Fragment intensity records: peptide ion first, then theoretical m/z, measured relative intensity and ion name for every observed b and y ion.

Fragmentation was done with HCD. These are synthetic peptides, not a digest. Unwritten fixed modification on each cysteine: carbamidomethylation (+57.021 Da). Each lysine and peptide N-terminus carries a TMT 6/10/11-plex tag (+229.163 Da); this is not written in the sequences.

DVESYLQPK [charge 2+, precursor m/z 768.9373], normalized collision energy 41
345.197  0.70 [b1] / 376.276  0.23 [y1] / 444.266  0.23 [b2] / 473.328  1.00 [y2] / 573.308  0.45 [b3] /
601.387  0.05 [y3] / 660.340  0.57 [b4] / 714.471  0.04 [y4] / 823.404  0.45 [b5] / 877.534  0.02 [y5] /
936.488  0.23 [b6] / 964.567  0.02 [y6] / 1064.546  0.11 [b7] / 1093.609  0.01 [y7]

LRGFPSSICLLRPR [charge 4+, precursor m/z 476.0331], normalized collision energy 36
175.119  0.27 [y1] / 214.640  0.01 [y3++] / 250.181  0.15 [b2++] / 271.182  0.04 [y4++] / 272.172  0.31 [y2] /
278.692  0.10 [b3++] / 327.724  0.04 [y5++] / 343.254  0.10 [b1] / 352.226  0.15 [b4++] / 400.229  0.19 [y10+++] /
400.753  0.03 [b5++] / 407.739  0.08 [y6++] / 428.273  0.04 [y3] / 444.269  0.20 [b6++] / 464.281  0.09 [y7++] /
487.785  0.93 [b7++] / 507.797  0.24 [y8++] / 541.357  0.09 [y4] / 543.987  0.08 [b12+++] / 544.327  0.48 [b8++] /
551.313  0.65 [y9++] / 576.338  0.10 [b13+++] / 599.840  1.00 [y10++] / 624.342  0.34 [b9++] / 654.441  0.07 [y5] /
673.374  0.08 [y11++] / 680.884  0.08 [b10++] / 701.885  0.14 [y12++] / 703.445  0.02 [b4] / 737.426  0.04 [b11++] /
814.472  0.09 [y6] / 815.477  0.03 [b12++] / 974.562  0.13 [b7] / 1014.588  0.01 [y8] / 1087.646  0.03 [b8] /
1247.677  0.01 [b9]

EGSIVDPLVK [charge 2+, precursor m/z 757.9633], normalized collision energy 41
359.213  0.25 [b1] / 376.276  0.59 [y1] / 416.234  0.14 [b2] / 475.344  0.29 [y2] / 503.266  0.66 [b3] /
588.428  0.04 [y3] / 616.350  0.45 [b4] / 685.481  1.00 [y4] / 715.419  0.21 [b5] / 800.508  0.07 [y5] /
830.446  0.94 [b6] / 899.576  0.03 [y6] / 927.498  0.05 [b7] / 1040.583  0.07 [b8] / 1139.651  0.02 [b9] /
1156.714  0.01 [y9]

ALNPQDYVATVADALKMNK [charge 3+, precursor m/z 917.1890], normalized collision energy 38
301.207  0.42 [b1] / 376.276  0.33 [y1] / 414.291  0.36 [b2] / 489.812  0.11 [y4++] / 490.319  0.15 [y2] /
528.334  1.00 [b3] / 581.873  0.77 [y6++] / 621.359  0.27 [y3] / 639.386  0.14 [y7++] / 774.963  0.12 [y10++] /
860.016  0.10 [y12++] / 868.473  0.52 [b6] / 941.547  0.20 [y13++] / 978.617  0.17 [y4] / 1031.536  0.12 [b7] /
1065.104  0.13 [b16++] / 1111.616  0.22 [y16++] / 1130.604  0.14 [b8] / 1348.802  0.11 [y8]

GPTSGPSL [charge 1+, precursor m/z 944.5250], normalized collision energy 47
132.102  0.02 [y1] / 219.134  0.07 [y2] / 287.192  1.00 [b1] / 316.187  0.12 [y3] / 373.208  0.02 [y4] /
384.244  0.14 [b2] / 485.292  0.23 [b3] / 572.324  0.13 [b4] / 629.346  0.04 [b5]

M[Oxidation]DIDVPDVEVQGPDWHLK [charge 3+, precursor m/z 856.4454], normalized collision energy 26
313.713  0.17 [y3++] / 376.276  0.35 [y1] / 406.753  0.39 [y4++] / 489.360  0.39 [y2] / 492.233  0.13 [b2] /
512.792  0.48 [y6++] / 541.303  0.83 [y7++] / 605.333  0.26 [y8++] / 626.419  0.35 [y3] / 654.867  0.35 [y9++] /
719.388  0.09 [y10++] / 720.344  0.26 [b4] / 768.922  0.17 [y11++] / 812.498  0.13 [y4] / 819.412  1.00 [b5] /
826.436  0.04 [y12++] / 874.962  0.17 [y13++] / 924.496  0.13 [y14++] / 1024.578  0.26 [y6] / 1031.492  0.22 [b7] /
1038.552  0.04 [y16++] / 1039.988  0.09 [b16++] / 1081.599  0.43 [y7] / 1096.530  0.13 [b17++] / 1130.560  0.13 [b8] /
1209.658  0.09 [y8] / 1259.603  0.17 [b9] / 1308.726  0.04 [y9] / 1358.671  0.13 [b10] / 1486.730  0.09 [b11]

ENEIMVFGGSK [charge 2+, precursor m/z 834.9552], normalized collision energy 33
359.213  0.44 [b1] / 376.276  0.31 [y1] / 463.308  0.17 [y2] / 473.256  0.22 [b2] / 520.329  0.25 [y3] /
577.351  0.72 [y4] / 602.298  1.00 [b3] / 715.382  0.73 [b4] / 724.419  0.83 [y5] / 823.488  0.44 [y6] /
846.423  0.77 [b5] / 945.491  0.47 [b6] / 954.528  0.44 [y7] / 1067.612  0.15 [y8] / 1092.560  0.14 [b7] /
1149.581  0.04 [b8] / 1196.655  0.04 [y9] / 1206.603  0.03 [b9] / 1293.635  0.04 [b10] / 1310.698  0.06 [y10]